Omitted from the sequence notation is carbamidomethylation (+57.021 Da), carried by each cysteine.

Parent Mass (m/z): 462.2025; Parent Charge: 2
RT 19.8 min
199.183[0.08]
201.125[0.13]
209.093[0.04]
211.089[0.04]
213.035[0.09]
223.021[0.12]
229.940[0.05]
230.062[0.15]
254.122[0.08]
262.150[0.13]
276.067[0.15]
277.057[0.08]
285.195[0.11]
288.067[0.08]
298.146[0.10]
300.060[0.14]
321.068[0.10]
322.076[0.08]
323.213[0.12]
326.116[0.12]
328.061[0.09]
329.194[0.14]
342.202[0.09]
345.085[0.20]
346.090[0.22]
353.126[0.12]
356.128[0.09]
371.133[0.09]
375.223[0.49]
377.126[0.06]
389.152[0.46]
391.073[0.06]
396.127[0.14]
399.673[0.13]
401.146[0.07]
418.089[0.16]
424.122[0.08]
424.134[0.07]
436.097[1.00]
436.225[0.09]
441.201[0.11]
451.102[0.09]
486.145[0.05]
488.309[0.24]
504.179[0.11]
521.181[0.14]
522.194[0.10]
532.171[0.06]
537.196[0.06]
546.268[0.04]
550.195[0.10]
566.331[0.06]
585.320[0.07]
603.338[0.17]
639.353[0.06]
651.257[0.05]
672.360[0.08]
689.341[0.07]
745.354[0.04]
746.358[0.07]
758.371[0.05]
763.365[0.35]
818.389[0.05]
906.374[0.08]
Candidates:
1. CCDLLDK, fairly high
PTMs: only the fixed ones
Chemical formula: C36H62N10O14S2
Calculated mass: 922.3888 Da
From protein: Complement factor H-like (LOC116046164, A0A8C9X943)
Protein positions: 395-401
Order not shown by the fragments: L5-K7
What each peak is: 321.068 (b2), 342.202 (int(DLL)), 375.223 (y3), 389.152 (int(CDL)), 418.089 (b3-18), 436.097 (b3), 488.309 (y4), 585.320 (y5-18), 603.338 (y5), 745.354 (y6-18), 763.365 (y6)

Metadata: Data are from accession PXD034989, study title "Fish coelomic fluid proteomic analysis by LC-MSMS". The peptides result from digestion with trypsin. What were the spectra measured on? timsTOF Pro.